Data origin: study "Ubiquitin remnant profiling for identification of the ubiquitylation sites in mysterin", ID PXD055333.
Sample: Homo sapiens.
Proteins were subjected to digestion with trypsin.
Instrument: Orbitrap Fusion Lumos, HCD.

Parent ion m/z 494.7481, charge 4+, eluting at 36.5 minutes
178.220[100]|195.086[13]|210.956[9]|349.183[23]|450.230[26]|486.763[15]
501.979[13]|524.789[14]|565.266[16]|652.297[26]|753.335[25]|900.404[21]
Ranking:
1) RQK(gg)QNLGHFTSDTSSR: fairly confident
PTMs: a diglycine remnant of ubiquitin on K3
Error: +0.7 ppm
Backbone bonds with an ion: 6 of 15
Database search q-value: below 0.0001
Measured neutral mass: 1974.963 Da
Peak annotations: 195.086 int GH, 349.183 y3, 450.230 y4, 565.266 y5, 652.297 y6, 753.335 y7, 900.404 y8